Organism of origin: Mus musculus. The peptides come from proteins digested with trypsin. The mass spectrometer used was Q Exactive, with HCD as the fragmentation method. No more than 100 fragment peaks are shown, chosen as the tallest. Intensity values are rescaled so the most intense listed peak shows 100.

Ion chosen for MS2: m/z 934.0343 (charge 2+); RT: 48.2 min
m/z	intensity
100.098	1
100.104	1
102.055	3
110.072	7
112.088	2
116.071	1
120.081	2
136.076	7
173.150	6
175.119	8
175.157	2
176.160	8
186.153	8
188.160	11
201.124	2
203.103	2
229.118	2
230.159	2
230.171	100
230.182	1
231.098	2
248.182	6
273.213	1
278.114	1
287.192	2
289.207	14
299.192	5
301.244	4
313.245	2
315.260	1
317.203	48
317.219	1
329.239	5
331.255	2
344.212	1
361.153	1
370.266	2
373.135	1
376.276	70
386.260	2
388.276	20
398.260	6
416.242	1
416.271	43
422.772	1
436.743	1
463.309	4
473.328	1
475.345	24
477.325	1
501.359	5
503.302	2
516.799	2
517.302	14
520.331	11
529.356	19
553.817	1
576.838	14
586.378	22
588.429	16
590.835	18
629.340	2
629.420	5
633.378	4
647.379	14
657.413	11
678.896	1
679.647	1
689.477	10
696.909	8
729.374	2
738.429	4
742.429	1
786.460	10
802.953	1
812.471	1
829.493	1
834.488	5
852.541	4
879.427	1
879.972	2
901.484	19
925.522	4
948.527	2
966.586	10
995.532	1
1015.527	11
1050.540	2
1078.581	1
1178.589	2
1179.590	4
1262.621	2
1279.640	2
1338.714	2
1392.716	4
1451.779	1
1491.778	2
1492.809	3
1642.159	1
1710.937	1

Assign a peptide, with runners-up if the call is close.
[TMT6plex]-SVLGAEDNYTLVK[TMT6plex] [firm]

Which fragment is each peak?
102.055 immonium E
136.076 immonium Y
230.171 tag ion
278.114 internal-NY
289.207 a1
317.203 b1
373.135 internal-GAED
376.276 y1
388.276 a2
398.260 b2-H2O
416.271 b2
475.345 y2
501.359 a3
529.356 b3
586.378 b4
588.429 y3
629.420 a5
657.413 b5
689.477 y4
786.460 b6
852.541 y5
901.484 b7
925.522 prec-NH3^2
966.586 y6
1015.527 b8
1178.589 b9
1262.621 b10-NH3
1279.640 b10
1338.714 y10
1392.716 b11
1491.778 b12